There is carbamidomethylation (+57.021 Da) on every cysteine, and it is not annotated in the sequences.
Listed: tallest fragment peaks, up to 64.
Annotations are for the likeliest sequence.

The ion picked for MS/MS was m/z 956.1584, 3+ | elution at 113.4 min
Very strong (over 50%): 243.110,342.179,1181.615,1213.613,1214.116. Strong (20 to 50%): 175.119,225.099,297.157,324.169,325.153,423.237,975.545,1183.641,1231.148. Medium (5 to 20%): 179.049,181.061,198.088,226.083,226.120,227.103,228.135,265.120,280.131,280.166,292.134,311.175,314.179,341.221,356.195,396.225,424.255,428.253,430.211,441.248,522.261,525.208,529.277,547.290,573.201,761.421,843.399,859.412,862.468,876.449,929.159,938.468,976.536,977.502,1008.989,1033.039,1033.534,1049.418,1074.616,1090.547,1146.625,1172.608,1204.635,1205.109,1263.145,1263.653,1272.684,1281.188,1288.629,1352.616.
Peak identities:
1214.116	y23(2+) iso1
1181.615	y23-CH4SO(2+)
342.179	b3
243.110	b2
1213.613	y23(2+)
325.153	b3-NH3
324.169	b3-H2O
175.119	y1
975.545	y9
225.099	b2-H2O
1231.148	y24-CH4SO(2+)
423.237	b4-H2O
226.083	b2-NH3
1074.616	y10
1263.653	y24(2+) iso1
862.468	y8
1272.684	y12-CH4SO
761.421	y7
441.248	b4
1172.608	y11-NH3
529.277	y5-H2O
1205.109	y23-NH3(2+)
547.290	y5
314.179	a3
1263.145	y24(2+)
Peptide: QNVVPTVLALGSDVDM(ox)DVLTTLSLGDR and a sodium ion in place of a proton (+21.982 Da), position not fixed by the fragments
Assignment confidence: 30%
Alternative assignments: QNVVP(ox)TVLALGSDVDMDVLTTLSLGDR, carrying a sodium ion in place of a proton (+21.982 Da) at an undetermined site (confidence 10%)
The site of the modification is ambiguous.
Neutral mass: 2865.453 Da

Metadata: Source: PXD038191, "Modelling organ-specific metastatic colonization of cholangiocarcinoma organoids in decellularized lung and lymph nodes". Taxon: Homo sapiens. Sample details: material: decellularized lung tissue. Protease: trypsin. Instrument and fragmentation method: Orbitrap Fusion Lumos, HCD.